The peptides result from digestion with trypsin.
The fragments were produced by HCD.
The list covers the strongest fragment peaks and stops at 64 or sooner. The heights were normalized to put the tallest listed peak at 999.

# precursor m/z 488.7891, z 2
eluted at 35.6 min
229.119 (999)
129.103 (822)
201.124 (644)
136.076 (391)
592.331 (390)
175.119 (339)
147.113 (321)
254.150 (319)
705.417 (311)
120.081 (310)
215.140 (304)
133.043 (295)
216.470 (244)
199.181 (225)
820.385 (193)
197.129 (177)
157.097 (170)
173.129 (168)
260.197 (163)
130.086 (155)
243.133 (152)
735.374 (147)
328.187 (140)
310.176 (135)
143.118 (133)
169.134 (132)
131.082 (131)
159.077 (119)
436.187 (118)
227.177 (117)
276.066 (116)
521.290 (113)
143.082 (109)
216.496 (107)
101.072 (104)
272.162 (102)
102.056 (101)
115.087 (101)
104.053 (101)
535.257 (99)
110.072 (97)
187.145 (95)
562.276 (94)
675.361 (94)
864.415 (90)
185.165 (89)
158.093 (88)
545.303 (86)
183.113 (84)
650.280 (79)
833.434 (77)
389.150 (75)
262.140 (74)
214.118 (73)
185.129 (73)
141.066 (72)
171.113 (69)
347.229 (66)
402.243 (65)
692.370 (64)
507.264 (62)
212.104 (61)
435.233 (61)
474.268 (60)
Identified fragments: 129.103 (y1-H2O); 130.086 (y1-NH3); 131.082 (a2); 141.066 (b2-H2O); 147.113 (y1); 159.077 (b2); 254.150 (b3-H2O); 260.197 (y2); 272.162 (b3); 347.229 (y3); 521.290 (y5); 592.331 (y6); 705.417 (y7)
Candidate sequences: {"GTIIASSSIK": "99%"}
Mods: none
Calculated monoisotopic mass: 975.5601 Da
Share of listed intensity explained: 28%
Bonds covered: 7 of 9
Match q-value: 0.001
Observed mass: 975.564 Da
Order taken from the database: G1-T2